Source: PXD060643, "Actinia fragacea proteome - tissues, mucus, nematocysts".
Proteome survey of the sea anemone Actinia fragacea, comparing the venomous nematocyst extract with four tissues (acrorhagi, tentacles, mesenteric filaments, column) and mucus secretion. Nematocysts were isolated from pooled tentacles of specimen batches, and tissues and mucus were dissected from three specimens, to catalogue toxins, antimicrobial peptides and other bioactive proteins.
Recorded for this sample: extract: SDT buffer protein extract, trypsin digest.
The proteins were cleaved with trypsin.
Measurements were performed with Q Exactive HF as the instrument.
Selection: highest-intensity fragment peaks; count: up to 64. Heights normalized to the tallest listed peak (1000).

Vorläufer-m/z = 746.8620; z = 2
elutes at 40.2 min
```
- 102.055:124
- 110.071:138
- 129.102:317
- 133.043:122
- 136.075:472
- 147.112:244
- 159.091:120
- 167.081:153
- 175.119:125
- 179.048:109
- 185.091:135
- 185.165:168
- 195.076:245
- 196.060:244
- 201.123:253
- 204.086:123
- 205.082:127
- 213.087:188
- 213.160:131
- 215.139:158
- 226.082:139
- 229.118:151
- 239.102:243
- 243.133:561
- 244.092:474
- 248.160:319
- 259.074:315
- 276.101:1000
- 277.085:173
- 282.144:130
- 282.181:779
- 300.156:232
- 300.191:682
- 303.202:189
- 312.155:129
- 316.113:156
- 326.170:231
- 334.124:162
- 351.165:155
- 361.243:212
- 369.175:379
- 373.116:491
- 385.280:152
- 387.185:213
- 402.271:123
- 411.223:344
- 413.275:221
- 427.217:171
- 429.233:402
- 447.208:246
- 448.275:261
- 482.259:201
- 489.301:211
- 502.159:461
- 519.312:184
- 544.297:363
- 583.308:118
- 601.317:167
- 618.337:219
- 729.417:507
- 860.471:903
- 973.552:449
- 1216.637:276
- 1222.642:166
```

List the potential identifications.
#1 EM[Oxidation]NEIIEESVGVK (prob. 0.99)

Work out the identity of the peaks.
[(102.055, "a1"), (129.102, "y1-H2O"), (147.112, "y1"), (213.087, "b2-CH4SO"), (259.074, "b2-H2O"), (277.085, "b2"), (303.202, "y3"), (373.116, "b3-H2O"), (402.271, "y4"), (489.301, "y5"), (502.159, "b4-H2O"), (601.317, "y6-NH3"), (860.471, "y8"), (973.552, "y9"), (1216.637, "y11")]

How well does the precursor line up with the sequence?
Calc. m/z 746.8636, error -2.2 ppm.